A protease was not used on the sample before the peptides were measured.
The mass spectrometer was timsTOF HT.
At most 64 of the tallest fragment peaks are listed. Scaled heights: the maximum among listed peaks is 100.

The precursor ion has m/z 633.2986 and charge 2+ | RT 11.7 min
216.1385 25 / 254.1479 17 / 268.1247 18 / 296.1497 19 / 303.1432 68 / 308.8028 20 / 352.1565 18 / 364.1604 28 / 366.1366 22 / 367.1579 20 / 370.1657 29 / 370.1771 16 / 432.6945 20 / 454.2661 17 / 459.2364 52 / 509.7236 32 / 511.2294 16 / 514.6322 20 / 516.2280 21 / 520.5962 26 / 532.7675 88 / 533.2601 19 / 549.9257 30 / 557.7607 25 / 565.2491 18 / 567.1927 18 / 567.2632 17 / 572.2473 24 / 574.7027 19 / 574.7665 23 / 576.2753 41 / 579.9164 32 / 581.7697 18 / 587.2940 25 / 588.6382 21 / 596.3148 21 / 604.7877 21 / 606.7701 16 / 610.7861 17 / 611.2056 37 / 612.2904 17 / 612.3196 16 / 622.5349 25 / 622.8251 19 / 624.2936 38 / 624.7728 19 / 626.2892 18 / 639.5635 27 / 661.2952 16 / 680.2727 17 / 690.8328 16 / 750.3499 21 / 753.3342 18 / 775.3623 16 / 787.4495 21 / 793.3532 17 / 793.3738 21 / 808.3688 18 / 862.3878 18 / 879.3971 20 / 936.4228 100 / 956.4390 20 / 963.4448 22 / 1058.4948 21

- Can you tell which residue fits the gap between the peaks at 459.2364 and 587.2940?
  Observed 128.0576, residue mass 128.0586, matched to glutamine (Q).

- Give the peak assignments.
  y(8) 936.4228; y(9)^2+ 532.7675; y(2) 303.1432; y(4) 459.2364; y(10)^2+ 576.2753; prec-18^2+ 624.2936; y(5) 587.2940; b(9) 963.4448; y(6) 750.3499; b(8)^2+ 432.6945; y(7) 879.3971; y(7)-17 862.3878; y(10)-18^2+ 567.2632; b(4)-17 370.1771; b(6)-18 661.2952

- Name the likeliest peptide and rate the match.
  NSKGEYQGVFH [99%]

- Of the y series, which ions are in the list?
  y2, y4, y5, y6, y7, y8, y9 and y10.

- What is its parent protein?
  Mitochondrial dicarboxylate carrier (Slc25a10, Q9QZD8), residues 228 to 238.

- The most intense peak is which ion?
  The peak at m/z 936.4228 is assigned to y(8), which represents the last 8 residues (GEYQGVFH), charge 1+.

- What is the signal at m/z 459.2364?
  The ion y(4) accounts for m/z 459.2364: the last 4 residues (GVFH), charge 1+.